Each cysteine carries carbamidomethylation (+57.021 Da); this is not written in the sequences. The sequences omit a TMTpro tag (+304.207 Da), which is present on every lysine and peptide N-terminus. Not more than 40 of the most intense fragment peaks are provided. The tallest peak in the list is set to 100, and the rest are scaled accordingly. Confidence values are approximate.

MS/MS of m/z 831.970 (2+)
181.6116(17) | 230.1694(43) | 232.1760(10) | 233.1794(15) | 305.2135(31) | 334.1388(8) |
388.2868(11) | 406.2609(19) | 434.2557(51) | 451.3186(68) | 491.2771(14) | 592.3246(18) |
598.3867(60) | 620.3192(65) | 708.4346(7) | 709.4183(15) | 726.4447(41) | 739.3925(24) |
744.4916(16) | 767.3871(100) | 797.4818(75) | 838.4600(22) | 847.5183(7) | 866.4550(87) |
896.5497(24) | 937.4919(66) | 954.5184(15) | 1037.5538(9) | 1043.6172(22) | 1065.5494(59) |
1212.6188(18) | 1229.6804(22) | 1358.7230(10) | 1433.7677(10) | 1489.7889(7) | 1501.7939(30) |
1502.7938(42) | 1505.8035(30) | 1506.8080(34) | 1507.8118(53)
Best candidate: EGEFVAQFK
Match confidence: 99%
Next best: none
Mods: only the fixed ones | Molecular formula: C65[13C]14H121N13[15N]4O21 | Theoretical neutral mass: 1661.9274 Da | Share of listed intensity explained: 73% | Bond coverage: 8 of 8 | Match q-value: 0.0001 | Measured neutral mass: 1661.925 Da | Order taken from the database: none
Fragment matches: 451.3186 y1; 598.3867 y2; 726.4447 y3; 797.4818 y4; 896.5497 y5; 1043.6172 y6; 1229.6804 y8; 434.2557 b1; 491.2771 b2; 620.3192 b3; 767.3871 b4; 866.4550 b5; 937.4919 b6; 1065.5494 b7; 1212.6188 b8; 708.4346 y3-H2O; 709.4183 y3-NH3; 406.2609 a1; 592.3246 a3; 739.3925 a4; 838.4600 a5; 1037.5538 a7; 334.1388 internal GEF; 305.2135 intact tag

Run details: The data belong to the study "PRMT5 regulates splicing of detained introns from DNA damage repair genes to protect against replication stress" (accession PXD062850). Sample species: Homo sapiens. Sample conditions: material: Merkel cell carcinoma cells. Proteolytic enzyme: trypsin. The peptide ions were fragmented by HCD; the mass spectrometer was Orbitrap Eclipse.